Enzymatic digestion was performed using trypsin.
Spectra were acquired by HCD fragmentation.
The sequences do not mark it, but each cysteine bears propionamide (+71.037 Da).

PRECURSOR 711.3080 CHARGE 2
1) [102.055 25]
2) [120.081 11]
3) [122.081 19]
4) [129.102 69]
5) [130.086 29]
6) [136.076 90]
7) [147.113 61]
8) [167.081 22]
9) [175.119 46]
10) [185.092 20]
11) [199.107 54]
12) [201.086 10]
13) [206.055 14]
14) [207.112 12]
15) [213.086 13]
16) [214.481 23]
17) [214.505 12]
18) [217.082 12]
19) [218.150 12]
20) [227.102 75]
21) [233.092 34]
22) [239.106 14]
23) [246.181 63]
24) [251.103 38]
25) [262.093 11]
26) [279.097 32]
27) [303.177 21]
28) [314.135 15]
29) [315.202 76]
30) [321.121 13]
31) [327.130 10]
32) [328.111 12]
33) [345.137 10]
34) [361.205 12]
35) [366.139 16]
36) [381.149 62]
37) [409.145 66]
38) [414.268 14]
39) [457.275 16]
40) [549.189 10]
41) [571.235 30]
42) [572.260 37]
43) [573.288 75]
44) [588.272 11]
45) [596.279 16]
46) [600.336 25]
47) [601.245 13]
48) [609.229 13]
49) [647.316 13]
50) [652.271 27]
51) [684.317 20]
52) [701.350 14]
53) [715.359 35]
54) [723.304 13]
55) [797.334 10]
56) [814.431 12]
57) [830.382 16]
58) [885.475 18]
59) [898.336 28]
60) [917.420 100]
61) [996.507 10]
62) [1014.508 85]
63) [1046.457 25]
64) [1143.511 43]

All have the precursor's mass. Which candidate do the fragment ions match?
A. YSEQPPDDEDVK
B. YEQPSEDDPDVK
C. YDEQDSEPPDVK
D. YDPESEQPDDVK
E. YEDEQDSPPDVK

D, that is, YDPESEQPDDVK.

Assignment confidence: very high
Peak annotations:
ion	m/z
y1	147.113
y2	246.181
y3	361.205
y5	573.288
y6	701.350
y7	830.382
y8	917.420
y9	1046.457
y10	1143.511
y10++	572.260
b2	279.097
y1-H2O	129.102
y1-NH3	130.086
y6-NH3	684.317
a2	251.103
PES internal	314.135
SEQ-H2O internal	327.130
PDD internal	328.111
SEQ internal	345.137
PESEQ internal	571.235
immonium E	102.055
immonium Y	136.076